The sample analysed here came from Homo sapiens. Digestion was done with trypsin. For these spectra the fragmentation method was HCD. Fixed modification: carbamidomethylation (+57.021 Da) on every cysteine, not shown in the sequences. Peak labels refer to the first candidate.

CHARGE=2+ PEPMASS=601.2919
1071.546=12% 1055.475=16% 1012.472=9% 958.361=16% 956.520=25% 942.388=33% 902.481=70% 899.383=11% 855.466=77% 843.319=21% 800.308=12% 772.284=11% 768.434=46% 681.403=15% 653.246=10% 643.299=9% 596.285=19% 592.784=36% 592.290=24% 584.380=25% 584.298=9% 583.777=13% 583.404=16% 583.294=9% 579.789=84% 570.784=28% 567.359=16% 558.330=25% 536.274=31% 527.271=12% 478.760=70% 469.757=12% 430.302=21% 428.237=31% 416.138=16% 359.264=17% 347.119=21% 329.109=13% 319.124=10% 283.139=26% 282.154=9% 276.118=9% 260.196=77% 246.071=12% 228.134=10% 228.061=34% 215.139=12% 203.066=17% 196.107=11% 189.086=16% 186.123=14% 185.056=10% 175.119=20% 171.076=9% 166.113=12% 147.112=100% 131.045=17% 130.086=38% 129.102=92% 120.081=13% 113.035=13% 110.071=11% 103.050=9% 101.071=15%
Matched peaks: y1+ +K (147.112), y2+ +L (260.196), y3+ +V (359.264), y4+ +A (430.302), y5+ +H (567.359), y6+ +N (681.403), y7+ +S (768.434), y8+ +S (855.466), y8++ (428.237), y9+ +T (956.520), y9++ (478.760), y10+ +D (1071.546), y10++ (536.274), b1+ +[Carbamyl]-S (131.045), b2+ +D (246.071), b3+ +T (347.119), b7+ (772.284), b8+ +A (843.319), b9+ +V (942.388), b10+ +L (1055.475), y1-H2O+ (129.102), y1-NH3+ (130.086), y9-H2O++ (469.757), y10-H2O++ (527.271), b2-H2O+ (228.061), b3-H2O+ (329.109), b4-H2O+ (416.138), a1+ (103.050), a3+ (319.124), prec-H2O++ (592.290), prec-NH3++ (592.784), internal-TS-H2O (171.076), internal-TS (189.086), internal-TSS (276.118), Imm-H (110.071)
Peptide: [Carbamyl]-SDTSSNHAVLK (very high)
Mods: carbamylation on the N-terminus; Molecular formula: C48H80N16O20; Monoisotopic mass: 1200.5735 Da; Precursor error: -3.5 ppm; Matched intensity: 65%; Cleavages seen: 10 of 10; From protein: Complement C1q tumor necrosis factor-related protein 3 (C1QTNF3, Q9BXJ4); Residues: 201-211; Taxon: Homo sapiens